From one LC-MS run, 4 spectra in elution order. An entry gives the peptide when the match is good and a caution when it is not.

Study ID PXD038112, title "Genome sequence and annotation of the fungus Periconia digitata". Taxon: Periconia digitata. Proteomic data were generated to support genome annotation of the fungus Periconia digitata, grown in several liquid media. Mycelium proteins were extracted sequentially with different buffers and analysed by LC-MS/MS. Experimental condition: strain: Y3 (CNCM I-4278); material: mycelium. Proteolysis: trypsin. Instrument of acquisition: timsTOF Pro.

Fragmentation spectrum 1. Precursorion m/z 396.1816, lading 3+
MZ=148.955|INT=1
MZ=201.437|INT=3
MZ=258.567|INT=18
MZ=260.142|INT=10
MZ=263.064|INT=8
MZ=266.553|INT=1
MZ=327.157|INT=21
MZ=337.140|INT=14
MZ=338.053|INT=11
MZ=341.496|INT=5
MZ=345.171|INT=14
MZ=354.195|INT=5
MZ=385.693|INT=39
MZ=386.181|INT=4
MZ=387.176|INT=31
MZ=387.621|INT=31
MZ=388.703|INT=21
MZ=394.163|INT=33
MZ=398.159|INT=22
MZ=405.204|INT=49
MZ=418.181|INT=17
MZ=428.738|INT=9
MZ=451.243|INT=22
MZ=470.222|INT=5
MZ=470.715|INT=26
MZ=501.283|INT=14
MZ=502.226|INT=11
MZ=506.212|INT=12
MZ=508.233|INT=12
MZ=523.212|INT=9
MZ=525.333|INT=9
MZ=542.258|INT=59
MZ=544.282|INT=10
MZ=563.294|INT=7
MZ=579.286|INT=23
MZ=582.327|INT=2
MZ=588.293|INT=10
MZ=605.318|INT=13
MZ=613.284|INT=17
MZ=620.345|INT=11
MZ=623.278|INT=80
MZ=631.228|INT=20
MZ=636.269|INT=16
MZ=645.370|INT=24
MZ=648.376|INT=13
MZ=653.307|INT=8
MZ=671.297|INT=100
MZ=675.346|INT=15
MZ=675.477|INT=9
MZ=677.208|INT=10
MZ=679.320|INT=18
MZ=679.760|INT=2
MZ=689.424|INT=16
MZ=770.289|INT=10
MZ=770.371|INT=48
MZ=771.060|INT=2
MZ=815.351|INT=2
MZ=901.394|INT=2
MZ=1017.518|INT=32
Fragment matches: y3 at 405.204 | y4 at 542.258 | y6 at 770.371 | y6 2+ at 385.693 | y5-H2O at 653.307 | y5-H2O 2+ at 327.157 | y7-NH3 2+ at 470.222
Putative peptide: ETWVEHETR
Reliability: 70%
Precursor neutral mass: 1185.523 Da

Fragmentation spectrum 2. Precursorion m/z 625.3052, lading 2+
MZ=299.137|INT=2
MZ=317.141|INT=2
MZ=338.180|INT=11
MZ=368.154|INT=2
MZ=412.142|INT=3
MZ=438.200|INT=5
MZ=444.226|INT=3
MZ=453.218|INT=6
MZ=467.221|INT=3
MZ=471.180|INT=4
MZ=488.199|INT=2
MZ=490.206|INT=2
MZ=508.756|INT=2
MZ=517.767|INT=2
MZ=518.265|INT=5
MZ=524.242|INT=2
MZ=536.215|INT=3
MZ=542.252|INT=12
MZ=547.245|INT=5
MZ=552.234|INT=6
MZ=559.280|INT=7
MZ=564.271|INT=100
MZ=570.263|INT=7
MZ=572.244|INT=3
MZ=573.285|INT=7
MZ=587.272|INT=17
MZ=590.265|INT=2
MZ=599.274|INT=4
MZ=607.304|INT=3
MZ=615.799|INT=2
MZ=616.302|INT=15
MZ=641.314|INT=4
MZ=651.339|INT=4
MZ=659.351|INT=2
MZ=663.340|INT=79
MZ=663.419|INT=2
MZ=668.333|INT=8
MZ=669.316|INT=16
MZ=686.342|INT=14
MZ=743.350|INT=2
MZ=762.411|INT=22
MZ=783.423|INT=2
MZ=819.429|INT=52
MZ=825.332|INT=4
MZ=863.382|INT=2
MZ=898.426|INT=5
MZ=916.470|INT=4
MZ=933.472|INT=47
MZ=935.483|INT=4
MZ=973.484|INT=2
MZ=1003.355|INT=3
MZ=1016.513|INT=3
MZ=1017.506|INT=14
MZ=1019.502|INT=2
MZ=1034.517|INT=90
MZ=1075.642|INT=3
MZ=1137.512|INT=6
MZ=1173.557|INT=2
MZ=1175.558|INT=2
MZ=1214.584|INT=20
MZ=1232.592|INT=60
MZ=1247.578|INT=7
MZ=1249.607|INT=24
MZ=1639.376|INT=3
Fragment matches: y2 at 338.180 | y3 at 467.221 | y4 at 564.271 | y5 at 663.340 | y6 at 762.411 | y7 at 819.429 | y8 at 933.472 | y9 at 1034.517 | y9 2+ at 517.767 | b3 at 317.141 | b6 at 587.272 | b7 at 686.342 | y4-NH3 at 547.245 | y9-H2O at 1016.513 | y9-H2O 2+ at 508.756 | b5-NH3 at 471.180 | b7-H2O at 668.333 | b7-NH3 at 669.316 | a6 at 559.280 | precursor-H2O 2+ at 616.302 | precursor at 1249.607
Putative peptide: SQTNGVVPEYR
Reliability: 99%
Monoisotopic mass: 1248.6099 Da; Mass error: -11.2 ppm; Share of listed intensity explained: 69%; Precursor neutral mass: 1248.596 Da

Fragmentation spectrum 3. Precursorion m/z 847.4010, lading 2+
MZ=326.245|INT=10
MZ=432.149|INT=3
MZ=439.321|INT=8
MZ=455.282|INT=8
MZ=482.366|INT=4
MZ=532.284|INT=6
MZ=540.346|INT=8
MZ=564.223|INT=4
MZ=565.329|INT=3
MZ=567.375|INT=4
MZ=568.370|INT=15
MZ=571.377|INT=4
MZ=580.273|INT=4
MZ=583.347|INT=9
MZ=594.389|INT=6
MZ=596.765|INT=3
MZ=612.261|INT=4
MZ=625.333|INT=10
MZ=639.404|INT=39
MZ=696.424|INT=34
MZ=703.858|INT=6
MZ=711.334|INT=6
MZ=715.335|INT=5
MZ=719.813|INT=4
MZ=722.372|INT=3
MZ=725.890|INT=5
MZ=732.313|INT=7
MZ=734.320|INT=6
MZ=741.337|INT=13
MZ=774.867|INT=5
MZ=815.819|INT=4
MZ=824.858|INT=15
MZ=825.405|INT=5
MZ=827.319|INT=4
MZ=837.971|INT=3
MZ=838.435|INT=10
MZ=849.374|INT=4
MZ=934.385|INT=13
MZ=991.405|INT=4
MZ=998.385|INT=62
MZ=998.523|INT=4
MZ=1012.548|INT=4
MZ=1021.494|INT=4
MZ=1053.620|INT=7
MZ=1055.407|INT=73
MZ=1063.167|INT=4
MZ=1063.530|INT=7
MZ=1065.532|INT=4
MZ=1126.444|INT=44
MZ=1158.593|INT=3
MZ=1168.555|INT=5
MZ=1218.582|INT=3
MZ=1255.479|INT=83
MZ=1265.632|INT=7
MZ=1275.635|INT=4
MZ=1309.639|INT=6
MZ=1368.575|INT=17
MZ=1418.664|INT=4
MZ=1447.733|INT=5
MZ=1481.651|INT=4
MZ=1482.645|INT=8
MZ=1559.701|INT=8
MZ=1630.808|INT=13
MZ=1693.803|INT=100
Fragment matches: y8 at 998.385 | y9 at 1055.407 | y10 at 1126.444 | y11 at 1255.479 | y12 at 1368.575 | y13 at 1481.651 | y13 2+ at 741.337 | b3 at 326.245 | b4 at 439.321 | b5 at 568.370 | b6 at 639.404 | b7 at 696.424 | y8-CH4SO at 934.385 | y9-CH4SO at 991.405 | y13-H2O 2+ at 732.313 | precursor at 1693.803
Putative peptide: VLLIEAGPSDFM(+15.99)DDR
Reliability: 90%
Monoisotopic mass: 1692.8029 Da; Mass error: -9.1 ppm; Share of listed intensity explained: 66%; Precursor neutral mass: 1692.787 Da

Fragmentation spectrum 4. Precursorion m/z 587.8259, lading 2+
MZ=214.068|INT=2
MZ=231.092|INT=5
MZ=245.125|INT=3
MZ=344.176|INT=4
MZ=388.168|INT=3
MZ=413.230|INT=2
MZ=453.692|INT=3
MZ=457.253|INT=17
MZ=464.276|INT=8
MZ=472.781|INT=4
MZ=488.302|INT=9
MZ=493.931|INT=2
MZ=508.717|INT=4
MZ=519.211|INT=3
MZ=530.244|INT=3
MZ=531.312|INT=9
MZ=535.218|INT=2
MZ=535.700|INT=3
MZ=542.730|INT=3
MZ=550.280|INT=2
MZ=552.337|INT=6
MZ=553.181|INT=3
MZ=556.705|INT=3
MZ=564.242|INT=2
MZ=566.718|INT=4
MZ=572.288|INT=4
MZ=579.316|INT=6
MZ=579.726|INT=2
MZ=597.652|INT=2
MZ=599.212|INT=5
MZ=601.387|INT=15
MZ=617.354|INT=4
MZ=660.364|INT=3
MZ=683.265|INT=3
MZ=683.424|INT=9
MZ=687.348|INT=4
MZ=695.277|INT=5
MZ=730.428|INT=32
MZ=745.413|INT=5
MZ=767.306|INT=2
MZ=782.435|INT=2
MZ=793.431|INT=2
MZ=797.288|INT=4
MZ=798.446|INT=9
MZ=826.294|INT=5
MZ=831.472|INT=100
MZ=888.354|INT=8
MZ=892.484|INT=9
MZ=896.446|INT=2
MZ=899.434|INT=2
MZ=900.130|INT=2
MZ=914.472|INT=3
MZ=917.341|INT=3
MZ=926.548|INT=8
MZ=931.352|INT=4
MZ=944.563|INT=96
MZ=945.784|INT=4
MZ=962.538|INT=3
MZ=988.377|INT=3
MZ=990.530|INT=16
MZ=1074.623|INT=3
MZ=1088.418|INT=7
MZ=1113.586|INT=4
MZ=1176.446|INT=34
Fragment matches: y4 at 488.302 | y5 at 601.387 | y6 at 730.428 | y7 at 831.472 | y8 at 944.563 | y8 2+ at 472.781 | b2 at 231.092 | b3 at 344.176 | b6 at 687.348 | y8-H2O at 926.548 | precursor-NH3 2+ at 579.316
Putative peptide: TELTEILLDK
Reliability: 99%
Monoisotopic mass: 1173.6493 Da; Mass error: -10.2 ppm; Share of listed intensity explained: 52%; Precursor neutral mass: 1173.637 Da